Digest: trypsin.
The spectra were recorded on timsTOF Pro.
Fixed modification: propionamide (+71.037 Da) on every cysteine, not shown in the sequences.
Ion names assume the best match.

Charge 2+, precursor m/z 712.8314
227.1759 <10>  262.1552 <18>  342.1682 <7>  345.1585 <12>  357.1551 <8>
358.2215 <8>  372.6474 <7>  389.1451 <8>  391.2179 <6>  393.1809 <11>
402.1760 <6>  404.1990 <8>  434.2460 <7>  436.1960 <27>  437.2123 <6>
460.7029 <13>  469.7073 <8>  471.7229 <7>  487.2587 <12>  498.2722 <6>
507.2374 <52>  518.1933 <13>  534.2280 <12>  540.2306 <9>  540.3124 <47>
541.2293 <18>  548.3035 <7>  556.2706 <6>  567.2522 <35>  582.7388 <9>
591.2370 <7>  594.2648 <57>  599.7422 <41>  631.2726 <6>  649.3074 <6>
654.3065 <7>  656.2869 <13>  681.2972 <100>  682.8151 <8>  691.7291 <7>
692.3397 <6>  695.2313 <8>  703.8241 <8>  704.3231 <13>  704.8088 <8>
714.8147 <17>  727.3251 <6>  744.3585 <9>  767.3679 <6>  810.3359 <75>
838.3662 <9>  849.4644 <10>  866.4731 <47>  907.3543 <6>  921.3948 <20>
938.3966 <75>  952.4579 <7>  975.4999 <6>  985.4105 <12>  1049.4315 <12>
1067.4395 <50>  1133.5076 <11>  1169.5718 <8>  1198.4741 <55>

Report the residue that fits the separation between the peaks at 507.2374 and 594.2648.
The gap amounts to 87.0274; the matching residue is serine (S) at residue mass 87.0320.

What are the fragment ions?
y2: 262.1552
y3: 436.1960
y4: 507.2374
y5: 594.2648
y6: 681.2972
y7: 810.3359
y8: 938.3966
y8^2: 469.7073
y9: 1067.4395
y9^2: 534.2280
y10: 1198.4741
y10^2: 599.7422
y11^2: 656.2869
b2: 227.1759
b3: 358.2215
b4: 487.2587
b6: 744.3585
y8-H2O^2: 460.7029
y9-H2O: 1049.4315
y10-NH3^2: 591.2370
b6-NH3: 727.3251
p-H2O^2: 703.8241
p-NH3^2: 704.3231
int. MEQ: 389.1451
int. MEQE: 518.1933

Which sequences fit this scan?
LLMEQESSACSR
Estimated probability: 99%
Also possible: none found

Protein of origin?
Peroxisomal membrane protein 11B (PEX11B, O96011), residues 144 to 155.